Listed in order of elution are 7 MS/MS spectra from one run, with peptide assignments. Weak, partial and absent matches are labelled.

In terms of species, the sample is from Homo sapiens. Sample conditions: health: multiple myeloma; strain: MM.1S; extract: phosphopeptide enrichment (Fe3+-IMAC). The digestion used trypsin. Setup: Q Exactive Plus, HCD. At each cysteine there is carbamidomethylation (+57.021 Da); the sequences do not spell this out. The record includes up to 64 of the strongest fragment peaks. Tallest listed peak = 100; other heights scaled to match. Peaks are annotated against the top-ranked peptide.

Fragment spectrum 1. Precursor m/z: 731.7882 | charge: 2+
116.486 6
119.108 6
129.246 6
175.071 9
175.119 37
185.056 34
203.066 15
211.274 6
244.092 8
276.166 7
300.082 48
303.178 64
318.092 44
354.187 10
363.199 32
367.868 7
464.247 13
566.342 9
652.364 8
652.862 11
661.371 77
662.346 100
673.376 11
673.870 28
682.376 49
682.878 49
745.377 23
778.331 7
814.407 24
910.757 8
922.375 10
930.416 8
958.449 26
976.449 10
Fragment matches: 175.119 is y(1) +R; 276.166 is y(2) +T; 363.199 is y(3) +S; 464.247 is y(4) +T; 662.346 is y(6) +PT; 203.066 is b(2) +DS; 318.092 is b(3) +D; 745.377 is y(7)-H3PO4; 185.056 is b(2)-H2O; 300.082 is b(3)-H2O; 175.071 is a(2); 244.092 is int DAG
First choice: DSDAGSST(ph)PTTSTR - 0.75; alternatively DSDAGS(ph)STPTTSTR - 0.15; alternatively DSDAGSS(ph)TPTTSTR - 0.05
Same sequence; the site is what is uncertain.
Protein match: SWI/SNF-related matrix-associated actin-dependent regulator of chromatin subfamily A member 4 (SMARCA4, P51532); Measured neutral mass: 1461.562 Da

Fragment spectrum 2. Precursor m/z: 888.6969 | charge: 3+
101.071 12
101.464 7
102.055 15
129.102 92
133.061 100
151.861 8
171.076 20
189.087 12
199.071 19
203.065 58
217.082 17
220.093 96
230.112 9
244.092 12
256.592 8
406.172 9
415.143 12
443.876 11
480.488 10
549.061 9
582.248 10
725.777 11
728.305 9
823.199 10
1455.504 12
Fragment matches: 133.061 is y(1) +N; 220.093 is y(2) +S; 217.082 is b(2) +ES; 203.065 is y(2)-NH3; 199.071 is b(2)-H2O; 415.143 is b(4)-H2O; 102.055 is a(1); 189.087 is a(2); 230.112 is int TQ; 244.092 is int NE; 101.071 is imm Q
First choice: ESDTKNEVNGTSEDIKS(ph)EGDTQSN - 0.15; alternatively ESDTKNEVNGTS(ph)EDIKSEGDTQSN - 0.15; alternatively ESDT(ph)KNEVNGTSEDIKSEGDTQSN - 0.10; alternatively ESDTKNEVNGT(ph)SEDIKSEGDTQSN - 0.05
Same sequence; the site is what is uncertain.
Measured neutral mass: 2663.069 Da

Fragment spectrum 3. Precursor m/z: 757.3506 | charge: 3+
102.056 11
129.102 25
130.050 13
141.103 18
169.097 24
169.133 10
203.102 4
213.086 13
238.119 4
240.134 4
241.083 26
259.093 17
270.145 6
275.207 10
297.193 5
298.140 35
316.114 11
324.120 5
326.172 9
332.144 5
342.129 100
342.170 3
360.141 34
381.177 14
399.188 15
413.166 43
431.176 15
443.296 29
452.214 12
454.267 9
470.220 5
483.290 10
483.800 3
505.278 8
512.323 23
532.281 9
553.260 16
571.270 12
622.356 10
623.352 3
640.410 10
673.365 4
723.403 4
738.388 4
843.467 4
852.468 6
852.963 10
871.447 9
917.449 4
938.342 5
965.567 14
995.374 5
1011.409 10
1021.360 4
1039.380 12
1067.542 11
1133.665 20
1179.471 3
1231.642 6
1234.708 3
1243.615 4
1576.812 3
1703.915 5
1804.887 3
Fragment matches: 275.207 is y(2) +KK; 443.296 is y(4) +PA; 738.388 is y(6) +KS(ph); 532.281 is y(9)++ +PVE; 1231.642 is y(11) +PA; 938.342 is b(9); 129.102 is y(1)-H2O; 512.323 is y(5)-H3PO4; 640.410 is y(6)-H3PO4; 965.567 is y(9)-H3PO4; 483.290 is y(9)-H3PO4++; 1133.665 is y(11)-H3PO4; 1234.708 is y(12)-H3PO4; 1703.915 is y(17)-H3PO4; 852.468 is y(17)-H3PO4++; 240.134 is int APA; 270.145 is int TAP; 297.193 is int PAK; 298.140 is int PAE; 326.172 is int PVE; 399.188 is int ETAP; 454.267 is int PVEK; 470.220 is int PAETA; 571.270 is int PAETAT; 622.356 is int PAPVEK; 102.056 is imm E; 852.963 is y(17)-H3PO4++ isotope
First choice: S(ph)ETAPAETATPAPVEKS(ph)PAKK - 0.75; alternatively SET(ph)APAETATPAPVEKS(ph)PAKK - 0.15
Same sequence; the site is what is uncertain.
Protein match: Histone H1.5 (H1-5, P16401); Measured neutral mass: 2269.030 Da

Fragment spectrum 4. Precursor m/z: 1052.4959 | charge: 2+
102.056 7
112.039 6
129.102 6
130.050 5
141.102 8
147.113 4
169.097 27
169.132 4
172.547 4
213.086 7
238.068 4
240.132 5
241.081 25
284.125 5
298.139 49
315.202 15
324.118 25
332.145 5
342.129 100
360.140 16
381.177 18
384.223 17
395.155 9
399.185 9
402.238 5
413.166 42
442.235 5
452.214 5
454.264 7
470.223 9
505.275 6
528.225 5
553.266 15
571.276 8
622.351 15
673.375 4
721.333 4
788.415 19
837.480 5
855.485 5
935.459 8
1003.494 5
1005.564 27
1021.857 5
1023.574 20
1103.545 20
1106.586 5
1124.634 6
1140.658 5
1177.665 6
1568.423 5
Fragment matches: 147.113 is y(1) +K; 315.202 is y(3) +PA; 935.459 is y(8); 1103.545 is y(10) +PA; 130.050 is b(1) +(ac)-S; 360.140 is b(3) +ET; 528.225 is b(5) +AP; 129.102 is y(1)-H2O; 384.223 is y(4)-H3PO4; 721.333 is y(6)-H2O; 837.480 is y(8)-H3PO4; 1005.564 is y(10)-H3PO4; 1177.665 is y(12)-H3PO4; 788.415 is y(16)-H3PO4++; 241.081 is b(2)-H2O; 342.129 is b(3)-H2O; 413.166 is b(4)-H2O; 102.056 is a(1); 332.145 is a(3); 1003.494 is prec-H3PO4++; 141.102 is int AP-CO; 169.097 is int AP; 240.132 is int APA; 298.139 is int PAE; 399.185 is int ETAP; 454.264 is int PVEK; 470.223 is int PAETA; 571.276 is int PAETAT
First choice: (ac)-SETAPAETATPAPVEKS(ph)PAK - 0.98
PTMs: acetylation on the N-terminus and phosphorylation on S17; Protein match: Histone H1.5 (H1-5, P16401); Measured neutral mass: 2102.977 Da

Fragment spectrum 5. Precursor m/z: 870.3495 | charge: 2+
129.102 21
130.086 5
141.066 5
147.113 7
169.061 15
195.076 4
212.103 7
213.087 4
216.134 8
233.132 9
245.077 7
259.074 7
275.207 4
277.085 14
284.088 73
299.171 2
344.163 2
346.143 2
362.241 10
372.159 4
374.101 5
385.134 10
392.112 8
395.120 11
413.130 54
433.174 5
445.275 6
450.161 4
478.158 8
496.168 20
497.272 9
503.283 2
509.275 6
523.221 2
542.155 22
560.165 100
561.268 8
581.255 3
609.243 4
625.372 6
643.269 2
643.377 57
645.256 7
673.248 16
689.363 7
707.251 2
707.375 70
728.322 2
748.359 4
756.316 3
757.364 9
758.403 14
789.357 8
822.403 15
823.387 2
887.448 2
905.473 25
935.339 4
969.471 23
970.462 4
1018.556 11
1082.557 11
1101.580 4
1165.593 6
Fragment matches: 147.113 is y(1) +K; 275.207 is y(2) +K; 362.241 is y(3) +S; 970.462 is y(9); 129.102 is y(1)-H2O; 130.086 is y(1)-NH3
First choice: S(ph)TGDSQNLGSSS(ph)PSKK - 0.35; alternatively S(ph)TGDSQNLGSS(ph)SPSKK - 0.25; alternatively S(ph)TGDSQNLGS(ph)SSPSKK - 0.20
Same sequence; the site is what is uncertain.
Measured neutral mass: 1738.684 Da

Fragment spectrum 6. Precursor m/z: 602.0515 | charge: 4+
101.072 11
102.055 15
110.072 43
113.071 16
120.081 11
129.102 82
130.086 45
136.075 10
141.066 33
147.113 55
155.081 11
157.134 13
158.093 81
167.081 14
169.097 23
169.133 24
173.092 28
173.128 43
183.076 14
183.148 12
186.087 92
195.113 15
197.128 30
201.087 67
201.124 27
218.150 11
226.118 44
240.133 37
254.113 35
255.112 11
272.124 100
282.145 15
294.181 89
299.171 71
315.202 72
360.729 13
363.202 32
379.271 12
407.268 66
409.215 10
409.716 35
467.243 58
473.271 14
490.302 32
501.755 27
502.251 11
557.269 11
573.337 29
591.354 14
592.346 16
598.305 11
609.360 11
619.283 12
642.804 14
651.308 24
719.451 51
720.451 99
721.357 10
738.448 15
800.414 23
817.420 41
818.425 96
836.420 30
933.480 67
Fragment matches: 147.113 is y(1) +K; 218.150 is y(2) +A; 315.202 is y(3) +P; 473.271 is y(5) +SA; 836.420 is y(8) +PEH; 933.480 is y(9) +P; 467.243 is y(9)++; 186.087 is b(2) +NA; 299.171 is b(3) +L; 592.346 is b(6) +PPV; 129.102 is y(1)-H2O; 130.086 is y(1)-NH3; 201.124 is y(2)-NH3; 721.357 is y(7)-H2O; 409.716 is y(8)-H2O++; 501.755 is y(10)-H3PO4++; 282.145 is b(3)-NH3; 158.093 is a(2); 169.097 is int AP; 169.133 is int PV-CO; 195.113 is int PP; 197.128 is int PV; 240.133 is int APA; 294.181 is int PPV; 407.268 is int LPPV; 609.360 is int PPVLTT; 619.283 is int PPEHSA; 101.072 is imm Q; 102.055 is imm E; 110.072 is imm H
First choice: NALPPVLTTVNGQS(ph)PPEHSAPAK - 0.98
PTMs: phosphorylation on S14; Protein match: La-related protein 1 (LARP1, Q6PKG0); Measured neutral mass: 2404.177 Da

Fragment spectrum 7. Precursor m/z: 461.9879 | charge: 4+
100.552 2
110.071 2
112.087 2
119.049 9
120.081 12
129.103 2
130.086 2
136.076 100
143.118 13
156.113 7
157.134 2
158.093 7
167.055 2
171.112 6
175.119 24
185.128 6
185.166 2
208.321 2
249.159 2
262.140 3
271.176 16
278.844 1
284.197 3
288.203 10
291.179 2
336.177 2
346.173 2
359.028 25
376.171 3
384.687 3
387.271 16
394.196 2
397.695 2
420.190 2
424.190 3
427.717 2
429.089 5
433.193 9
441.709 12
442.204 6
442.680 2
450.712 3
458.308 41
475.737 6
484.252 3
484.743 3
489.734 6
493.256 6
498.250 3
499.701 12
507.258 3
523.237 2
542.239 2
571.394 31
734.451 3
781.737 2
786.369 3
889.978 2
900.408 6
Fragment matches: 175.119 is y(1) +R; 288.203 is y(2) +L; 387.271 is y(3) +V; 458.308 is y(4) +A; 571.394 is y(5) +L; 734.451 is y(6) +Y; 442.680 is b(7)++; 499.701 is b(8)++ +N; 158.093 is y(1)-NH3; 271.176 is y(2)-NH3; 336.177 is b(6)-H3PO4++; 786.369 is b(7)-H3PO4; 900.408 is b(8)-H3PO4; 450.712 is b(8)-H3PO4++; 507.258 is b(9)-H3PO4++; 143.118 is int AV-CO; 157.134 is int LA-CO; 171.112 is int AV; 185.128 is int LA; 284.197 is int LAV; 112.087 is imm R-NH3; 136.076 is imm Y
First choice: KRTSS(ph)EDNLYLAVLR - 0.45; alternatively KRTS(ph)SEDNLYLAVLR - 0.35; alternatively KRT(ph)SSEDNLYLAVLR - 0.20
Same sequence; the site is what is uncertain.
Protein match: Isoform 4 of Plectin (PLEC, Q15149-4); Measured neutral mass: 1843.922 Da